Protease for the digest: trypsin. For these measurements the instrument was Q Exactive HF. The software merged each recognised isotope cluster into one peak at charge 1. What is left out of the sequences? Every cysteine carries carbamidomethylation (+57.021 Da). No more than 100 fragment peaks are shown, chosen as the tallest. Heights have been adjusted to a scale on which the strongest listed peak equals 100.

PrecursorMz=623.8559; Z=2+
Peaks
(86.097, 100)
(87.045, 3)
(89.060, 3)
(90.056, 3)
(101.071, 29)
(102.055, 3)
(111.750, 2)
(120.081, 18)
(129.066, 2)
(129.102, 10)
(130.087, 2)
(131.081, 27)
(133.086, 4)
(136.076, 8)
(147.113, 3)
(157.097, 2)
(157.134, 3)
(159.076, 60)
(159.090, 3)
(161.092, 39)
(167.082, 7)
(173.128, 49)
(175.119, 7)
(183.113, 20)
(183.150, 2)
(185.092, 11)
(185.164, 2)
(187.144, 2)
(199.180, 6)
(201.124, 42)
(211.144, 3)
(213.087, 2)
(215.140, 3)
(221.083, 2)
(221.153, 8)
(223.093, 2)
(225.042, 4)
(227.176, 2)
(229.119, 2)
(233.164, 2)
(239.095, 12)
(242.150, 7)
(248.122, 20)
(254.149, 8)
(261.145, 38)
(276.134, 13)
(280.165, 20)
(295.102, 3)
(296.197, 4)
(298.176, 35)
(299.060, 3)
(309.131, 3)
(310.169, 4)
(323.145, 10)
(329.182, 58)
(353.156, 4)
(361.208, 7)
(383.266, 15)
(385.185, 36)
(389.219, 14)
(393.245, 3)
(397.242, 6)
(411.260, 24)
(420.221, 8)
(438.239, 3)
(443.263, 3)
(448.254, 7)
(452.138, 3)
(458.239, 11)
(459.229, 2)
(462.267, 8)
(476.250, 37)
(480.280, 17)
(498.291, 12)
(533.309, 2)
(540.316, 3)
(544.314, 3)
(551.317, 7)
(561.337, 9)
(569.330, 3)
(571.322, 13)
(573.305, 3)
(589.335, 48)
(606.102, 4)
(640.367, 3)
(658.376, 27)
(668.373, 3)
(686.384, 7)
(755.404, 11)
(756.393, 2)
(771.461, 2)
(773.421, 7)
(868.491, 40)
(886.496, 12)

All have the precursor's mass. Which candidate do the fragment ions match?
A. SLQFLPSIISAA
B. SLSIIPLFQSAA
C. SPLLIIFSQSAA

The answer is A. In terms of matched b and y ions, the counts are 13 for A, 4 for B and 6 for C.

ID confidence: very strong, 99%
Assignments: 86.097 imm L/I, 90.056 y1, 101.071 imm Q, 120.081 imm F, 131.081 int. SA-CO, 157.097 int. PS-CO, 159.076 int. SA, 161.092 y2, 167.082 int. PS-H2O, 173.128 a2, 183.113 b2-H2O, 183.150 int. LP-CO, 185.092 int. PS, 199.180 int. II-CO, 201.124 b2, 211.144 int. LP, 227.176 int. II, 242.150 int. LQ, 248.122 y3, 276.134 int. QF, 280.165 int. LPS-H2O, 298.176 int. LPS, 329.182 b3, 361.208 y4, 389.219 int. LQF, 411.260 int. LPSI, 448.254 a4, 458.239 b4-H2O, 476.250 b4, 498.291 int. PSIIS, 561.337 a5, 569.330 int. PSIISA, 571.322 b5-H2O, 589.335 b5, 640.367 y7-H2O, 658.376 y7, 668.373 b6-H2O, 686.384 b6, 755.404 b7-H2O, 756.393 b7-NH3, 771.461 y8, 773.421 b7, 868.491 b8-H2O, 886.496 b8